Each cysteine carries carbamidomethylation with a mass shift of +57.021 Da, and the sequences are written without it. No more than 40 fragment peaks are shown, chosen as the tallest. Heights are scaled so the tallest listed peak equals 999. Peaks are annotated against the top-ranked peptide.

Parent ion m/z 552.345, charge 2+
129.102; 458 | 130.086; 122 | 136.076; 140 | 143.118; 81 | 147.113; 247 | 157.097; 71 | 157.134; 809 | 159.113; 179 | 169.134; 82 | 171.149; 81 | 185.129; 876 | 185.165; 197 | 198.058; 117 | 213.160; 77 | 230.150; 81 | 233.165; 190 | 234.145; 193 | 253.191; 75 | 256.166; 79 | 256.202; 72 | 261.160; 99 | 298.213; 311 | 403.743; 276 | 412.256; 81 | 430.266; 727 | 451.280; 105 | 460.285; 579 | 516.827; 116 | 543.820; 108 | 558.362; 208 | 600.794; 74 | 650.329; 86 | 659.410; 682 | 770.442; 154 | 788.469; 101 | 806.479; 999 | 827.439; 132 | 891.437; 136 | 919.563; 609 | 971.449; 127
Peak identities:
147.11,y1
234.15,y2
430.27,y4
558.36,y5
659.41,y6
806.48,y7
403.74,y7 2+
919.56,y8
460.29,y8 2+
516.83,y9 2+
185.13,b2
298.21,b3
129.10,y1-H2O
130.09,y1-NH3
412.26,y4-H2O
788.47,y7-H2O
451.28,y8-H2O 2+
157.13,a2
230.15,int TK
233.17,int LF-CO
261.16,int LF
Possible sequences:
1. ALLFTKPVSK: confident
Theoretical neutral mass: 1102.6750 Da
Share of listed intensity explained: 79%
Bond coverage: 8 of 9
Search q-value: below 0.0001
Order not shown by the fragments: P7-V8

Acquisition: Species listed for the study: Sulfurospirillum multivorans and Sulfurospirillum cavolei NBRC 109482. The sample: material: cells; extract: crude extract, short SDS gel cleanup. Digestion of the proteins employed trypsin. How were the spectra acquired? On Orbitrap Fusion, using HCD.